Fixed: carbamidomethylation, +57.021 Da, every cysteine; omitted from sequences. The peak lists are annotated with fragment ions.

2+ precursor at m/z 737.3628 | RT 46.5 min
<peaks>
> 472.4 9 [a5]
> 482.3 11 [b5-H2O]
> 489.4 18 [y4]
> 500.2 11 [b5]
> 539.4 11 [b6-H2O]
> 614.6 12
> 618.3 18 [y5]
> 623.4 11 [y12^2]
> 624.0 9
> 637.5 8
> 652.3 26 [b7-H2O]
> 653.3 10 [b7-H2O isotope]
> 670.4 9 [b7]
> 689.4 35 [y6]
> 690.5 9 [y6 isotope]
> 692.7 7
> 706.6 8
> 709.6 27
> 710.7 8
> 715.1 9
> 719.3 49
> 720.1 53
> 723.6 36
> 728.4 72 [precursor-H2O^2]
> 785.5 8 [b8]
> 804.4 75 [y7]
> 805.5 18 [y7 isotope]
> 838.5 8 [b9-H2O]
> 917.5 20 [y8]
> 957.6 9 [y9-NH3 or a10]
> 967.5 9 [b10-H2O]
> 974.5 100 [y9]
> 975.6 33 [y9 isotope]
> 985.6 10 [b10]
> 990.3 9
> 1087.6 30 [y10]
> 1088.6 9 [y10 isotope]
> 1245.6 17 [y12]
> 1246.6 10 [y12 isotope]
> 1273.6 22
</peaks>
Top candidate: VEGTLGLDAENNNK (99%)
Modifications: none | Precursor mass error: +0.2 ppm | Backbone bonds with an ion: 8 of 13 | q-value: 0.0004 | Protein: GTP-binding protein RHB1 (RHB1, P25378) | Measured neutral mass: 1472.711 Da | Residues whose order the peaks leave open: V1-E2, G3-T4, N11-K14

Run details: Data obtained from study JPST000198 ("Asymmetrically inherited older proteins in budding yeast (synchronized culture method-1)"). Sample source (organism): Saccharomyces cerevisiae. Experimental condition: material: mother cells; treatment: alpha-factor synchronization; time: one cell cycle after G1 release; fraction: fraction 2. Digestion protease: trypsin. The measurements were made on LTQ Orbitrap. Fragment tolerance: 0.5 m/z.